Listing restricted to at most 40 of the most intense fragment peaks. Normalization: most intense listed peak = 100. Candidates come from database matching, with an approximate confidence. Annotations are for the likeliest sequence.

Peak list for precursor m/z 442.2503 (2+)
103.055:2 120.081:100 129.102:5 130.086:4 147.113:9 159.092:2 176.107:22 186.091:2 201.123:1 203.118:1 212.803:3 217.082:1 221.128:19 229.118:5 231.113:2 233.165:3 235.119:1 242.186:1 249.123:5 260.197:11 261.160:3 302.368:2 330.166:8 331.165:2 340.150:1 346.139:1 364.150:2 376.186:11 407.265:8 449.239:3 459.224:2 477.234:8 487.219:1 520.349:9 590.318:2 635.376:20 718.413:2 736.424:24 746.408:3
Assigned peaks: 120.081 is immonium F, 129.102 is y1-H2O, 130.086 is y1-NH3, 147.113 is y1, 201.123 is int. DL-CO, 217.082 is int. TD, 221.128 is a2, 229.118 is int. DL, 231.113 is b2-H2O, 233.165 is int. LF-CO, 242.186 is y2-H2O, 249.123 is b2, 260.197 is y2, 261.160 is int. LF, 330.166 is int. TDL, 346.139 is b3-H2O, 364.150 is b3, 376.186 is int. DLF, 407.265 is y3, 449.239 is a4, 459.224 is b4-H2O, 477.234 is b4, 520.349 is y4, 635.376 is y5, 718.413 is y6-H2O, 736.424 is y6
Peptide candidates:
- FTDLFIK (0.99)
Calculated monoisotopic mass: 882.4851 Da | Precursor error: +1.1 ppm | Explained intensity: 86% | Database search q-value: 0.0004

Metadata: The origin of the sample is Legionella pneumophila. The digest was prepared with trypsin. Run on Q Exactive, fragmented with HCD.